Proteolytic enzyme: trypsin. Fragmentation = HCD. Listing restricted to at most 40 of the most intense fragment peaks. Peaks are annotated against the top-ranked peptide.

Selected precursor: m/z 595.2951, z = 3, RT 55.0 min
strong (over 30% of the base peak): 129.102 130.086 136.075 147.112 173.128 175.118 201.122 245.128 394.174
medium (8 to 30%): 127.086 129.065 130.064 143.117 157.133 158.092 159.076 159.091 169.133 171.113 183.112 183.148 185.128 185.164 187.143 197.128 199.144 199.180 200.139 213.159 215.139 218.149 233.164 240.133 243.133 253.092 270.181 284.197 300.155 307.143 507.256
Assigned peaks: y1 +K 147.112, y2 +C[Carbamidomethyl] 307.143, y3 +S 394.174, y4 +L 507.256, b2 +AL 185.128, y1-H2O 129.102, y1-NH3 130.086, y4-H2O^2 245.128, a2 157.133
Interpretation: ALHDTFSTFGSILSC[Carbamidomethyl]K (probable)
Modifications: carbamidomethylation on C15
Chemical formula: C79H122N20O25S
Calculated monoisotopic mass: 1782.8611 Da
Mass error: +1.3 ppm
Intensity explained: 30%
Bond coverage: 5 of 15
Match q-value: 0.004
Precursor neutral mass: 1782.863 Da
Residues the ladder does not order: A1-L2, H3-I12